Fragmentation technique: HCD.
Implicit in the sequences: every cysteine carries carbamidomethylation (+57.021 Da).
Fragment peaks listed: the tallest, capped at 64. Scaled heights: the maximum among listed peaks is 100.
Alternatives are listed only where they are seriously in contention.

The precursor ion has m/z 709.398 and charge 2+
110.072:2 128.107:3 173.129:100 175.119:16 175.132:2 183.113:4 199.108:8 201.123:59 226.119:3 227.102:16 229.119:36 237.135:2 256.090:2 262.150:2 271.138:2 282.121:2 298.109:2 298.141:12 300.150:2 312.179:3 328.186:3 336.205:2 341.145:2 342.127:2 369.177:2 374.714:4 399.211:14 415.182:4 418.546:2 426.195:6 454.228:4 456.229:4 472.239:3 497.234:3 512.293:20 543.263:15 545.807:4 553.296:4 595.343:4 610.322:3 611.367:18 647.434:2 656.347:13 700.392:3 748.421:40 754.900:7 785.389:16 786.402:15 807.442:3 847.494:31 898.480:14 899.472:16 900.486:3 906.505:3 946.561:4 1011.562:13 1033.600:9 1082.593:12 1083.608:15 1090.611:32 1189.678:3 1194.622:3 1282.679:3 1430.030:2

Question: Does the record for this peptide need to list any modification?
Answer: None to report.

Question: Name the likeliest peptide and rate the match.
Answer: {"DLVGSVVHVLSHR": "secure"}

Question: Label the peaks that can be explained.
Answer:
y(1)	175.119
y(2)	312.179
y(3)	399.211
y(4)	512.293
y(5)	611.367
y(6)	748.421
y(6)^2+	374.714
y(7)	847.494
y(8)	946.561
y(9)	1033.600
y(10)	1090.611
y(10)^2+	545.807
y(11)	1189.678
y(11)^2+	595.343
b(2)	229.119
b(3)	328.186
b(5)	472.239
b(8)	807.442
b(9)	906.505
b(5)-H2O	454.228
b(6)-H2O	553.296
a(2)	201.123
precursor-H2O^2+	700.392
VH internal	237.135
VVH internal	336.205
imm(H)	110.072

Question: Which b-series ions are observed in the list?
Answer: b2, b3, b5, b8 and b9.

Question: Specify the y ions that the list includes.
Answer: y1, y2, y3, y4, y5, y6, y7, y8, y9, y10 and y11.

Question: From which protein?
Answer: MTOR-associated protein MEAK7 (MEAK7, Q6P9B6), residues 132 to 144.